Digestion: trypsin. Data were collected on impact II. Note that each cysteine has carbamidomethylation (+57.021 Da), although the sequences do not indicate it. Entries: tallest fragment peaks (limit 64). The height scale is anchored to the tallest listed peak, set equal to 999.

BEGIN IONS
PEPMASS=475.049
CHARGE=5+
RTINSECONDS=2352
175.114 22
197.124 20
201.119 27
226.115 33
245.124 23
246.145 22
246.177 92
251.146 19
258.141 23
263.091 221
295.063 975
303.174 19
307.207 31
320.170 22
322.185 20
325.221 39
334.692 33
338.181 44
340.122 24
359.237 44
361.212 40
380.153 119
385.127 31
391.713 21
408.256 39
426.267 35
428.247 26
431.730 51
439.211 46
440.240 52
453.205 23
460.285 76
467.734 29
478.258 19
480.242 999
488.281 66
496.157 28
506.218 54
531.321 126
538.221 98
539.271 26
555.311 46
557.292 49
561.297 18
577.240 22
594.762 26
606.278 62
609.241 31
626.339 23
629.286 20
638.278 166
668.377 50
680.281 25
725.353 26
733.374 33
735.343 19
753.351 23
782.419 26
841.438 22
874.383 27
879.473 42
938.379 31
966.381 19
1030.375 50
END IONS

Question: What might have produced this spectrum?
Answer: KPVTEAQSCHLAVAPNHAVVSR - confident

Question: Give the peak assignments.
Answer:
mz,ion
175.114,y1
245.124,y2-NH3
307.207,b3-H2O
325.221,b3
334.692,y6^2+
361.212,y3
391.713,y7^2+
408.256,b4-H2O
426.267,b4
431.730,y8-NH3^2+
440.240,y8^2+
460.285,y4
531.321,y5
555.311,b5
626.339,b6
668.377,y6
782.419,y7
841.438,b8
879.473,y8

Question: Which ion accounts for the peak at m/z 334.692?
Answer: m/z 334.692 is identified as y6^2+, representing the last 6 residues (HAVVSR), charge 2+.